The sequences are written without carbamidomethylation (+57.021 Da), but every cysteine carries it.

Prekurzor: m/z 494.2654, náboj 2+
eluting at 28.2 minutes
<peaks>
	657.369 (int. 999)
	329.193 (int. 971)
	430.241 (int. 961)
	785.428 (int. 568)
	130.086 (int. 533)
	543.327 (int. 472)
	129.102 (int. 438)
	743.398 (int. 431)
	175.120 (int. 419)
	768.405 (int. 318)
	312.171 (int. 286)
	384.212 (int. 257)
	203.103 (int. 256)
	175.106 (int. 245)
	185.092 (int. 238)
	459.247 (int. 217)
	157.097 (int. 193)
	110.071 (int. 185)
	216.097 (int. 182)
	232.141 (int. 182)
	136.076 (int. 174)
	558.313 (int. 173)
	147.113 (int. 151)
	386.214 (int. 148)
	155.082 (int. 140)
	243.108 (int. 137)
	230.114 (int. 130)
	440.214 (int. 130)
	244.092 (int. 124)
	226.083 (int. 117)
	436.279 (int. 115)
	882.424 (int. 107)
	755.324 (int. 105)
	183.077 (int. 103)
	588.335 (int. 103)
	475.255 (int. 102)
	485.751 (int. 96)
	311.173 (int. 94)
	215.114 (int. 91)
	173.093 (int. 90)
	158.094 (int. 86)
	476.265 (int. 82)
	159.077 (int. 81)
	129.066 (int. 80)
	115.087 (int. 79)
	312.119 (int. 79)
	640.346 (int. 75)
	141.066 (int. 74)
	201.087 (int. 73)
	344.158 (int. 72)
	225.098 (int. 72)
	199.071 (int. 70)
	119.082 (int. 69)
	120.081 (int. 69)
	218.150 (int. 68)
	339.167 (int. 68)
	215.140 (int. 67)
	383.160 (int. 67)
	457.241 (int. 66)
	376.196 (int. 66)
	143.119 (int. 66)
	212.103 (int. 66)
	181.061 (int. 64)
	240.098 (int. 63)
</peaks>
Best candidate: TTQNITPGR
Reliability: 0.99
Also possible: none found
Modified residues: none; Monoisotopic mass: 986.5145 Da; Precursor error: +1.8 ppm; Explained intensity: 58%; Bonds covered: 7 of 8; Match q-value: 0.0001; From protein: Heparan-alpha-glucosaminide N-acetyltransferase (A0A8R2M444); Protein positions: 306-314; Taxon: Bombyx mori; Observed mass: 986.516 Da
Ion assignments:
<peaks>
	657.369 (int. 999) = y6
	329.193 (int. 971) = y3
	430.241 (int. 961) = y4
	785.428 (int. 568) = y7
	130.086 (int. 533) = ?
	543.327 (int. 472) = y5
	129.102 (int. 438) = ?
	743.398 (int. 431) = ?
	175.120 (int. 419) = y1
	768.405 (int. 318) = y7-NH3
	312.171 (int. 286) = y3-NH3
	384.212 (int. 257) = y7-H2O++
	203.103 (int. 256) = b2
	175.106 (int. 245) = a2
	185.092 (int. 238) = b2-H2O
	459.247 (int. 217) = ?
	157.097 (int. 193) = ?
	110.071 (int. 185) = ?
	216.097 (int. 182) = ?
	232.141 (int. 182) = y2
	136.076 (int. 174) = ?
	558.313 (int. 173) = ?
	147.113 (int. 151) = ?
	386.214 (int. 148) = ?
	155.082 (int. 140) = int(PG)
	243.108 (int. 137) = int(QN)
	230.114 (int. 130) = int(TQ)
	440.214 (int. 130) = ?
	244.092 (int. 124) = ?
	226.083 (int. 117) = ?
	436.279 (int. 115) = ?
	882.424 (int. 107) = ?
	755.324 (int. 105) = ?
	183.077 (int. 103) = ?
	588.335 (int. 103) = ?
	475.255 (int. 102) = ?
	485.751 (int. 96) = parent-NH3++
	311.173 (int. 94) = ?
	215.114 (int. 91) = y2-NH3
	173.093 (int. 90) = ?
	158.094 (int. 86) = y1-NH3
	476.265 (int. 82) = ?
	159.077 (int. 81) = ?
	129.066 (int. 80) = ?
	115.087 (int. 79) = ?
	312.119 (int. 79) = ?
	640.346 (int. 75) = y6-NH3
	141.066 (int. 74) = ?
	201.087 (int. 73) = ?
	344.158 (int. 72) = int(TQN)
	225.098 (int. 72) = ?
	199.071 (int. 70) = ?
	119.082 (int. 69) = ?
	120.081 (int. 69) = ?
	218.150 (int. 68) = ?
	339.167 (int. 68) = ?
	215.140 (int. 67) = int(IT)
	383.160 (int. 67) = ?
	457.241 (int. 66) = int(TQNI)
	376.196 (int. 66) = ?
	143.119 (int. 66) = ?
	212.103 (int. 66) = int(TQ-H2O)
	181.061 (int. 64) = ?
	240.098 (int. 63) = ?
</peaks>

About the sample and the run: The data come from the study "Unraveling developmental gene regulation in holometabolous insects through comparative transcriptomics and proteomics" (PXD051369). Sample from Bombyx mori. Conditions of this sample: material: whole animal; time: egg, freshly laid (white); stage: egg. The peptides result from digestion with trypsin. The mass spectrometer used was Orbitrap Exploris 480, with HCD as the fragmentation method.